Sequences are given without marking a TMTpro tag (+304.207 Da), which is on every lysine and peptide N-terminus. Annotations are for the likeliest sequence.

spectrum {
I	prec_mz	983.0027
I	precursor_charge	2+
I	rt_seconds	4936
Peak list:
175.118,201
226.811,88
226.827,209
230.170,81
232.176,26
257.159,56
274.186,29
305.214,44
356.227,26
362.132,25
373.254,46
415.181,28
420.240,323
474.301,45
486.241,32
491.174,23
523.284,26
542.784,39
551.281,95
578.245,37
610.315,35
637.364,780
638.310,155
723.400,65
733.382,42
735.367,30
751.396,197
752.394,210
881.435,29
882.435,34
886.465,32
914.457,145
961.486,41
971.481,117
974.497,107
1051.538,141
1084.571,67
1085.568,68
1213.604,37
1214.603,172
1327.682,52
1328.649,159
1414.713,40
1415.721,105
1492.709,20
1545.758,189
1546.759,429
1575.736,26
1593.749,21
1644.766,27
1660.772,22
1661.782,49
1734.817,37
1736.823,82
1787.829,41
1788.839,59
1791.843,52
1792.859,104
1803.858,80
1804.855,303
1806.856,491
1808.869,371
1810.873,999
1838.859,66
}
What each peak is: {"y1": 175.118, "y2": 274.186, "y3": 373.254, "y4": 474.301, "y5": 637.364, "y6": 752.394, "y7": 881.435, "y9": 1051.538, "y10": 1214.603, "y11": 1327.682, "y12": 1414.713, "y13": 1545.758, "b1": 420.240, "b2": 551.281, "b3": 638.310, "b4": 751.396, "b5": 914.457, "b6": 971.481, "b7": 1084.571, "b8": 1213.604, "y2-NH3": 257.159, "y3-NH3": 356.227, "y6-NH3": 735.367, "b4-H2O": 733.382, "a2": 523.284, "a3": 610.315, "a4": 723.400, "a5": 886.465, "internal-GLED": 415.181, "whole tag": 305.214, "b7 M+1": 1085.568}
Peptide: DMSLYGLEDYTVVR (prob. 0.99)
Modified residues: only the fixed ones
Formula: C81[13C]7H138N18[15N]2O28S
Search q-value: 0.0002
Precursor neutral mass: 1963.991 Da
Order taken from the database: none

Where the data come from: Proteins were proteolysed with trypsin. These spectra were measured on Orbitrap Fusion Lumos.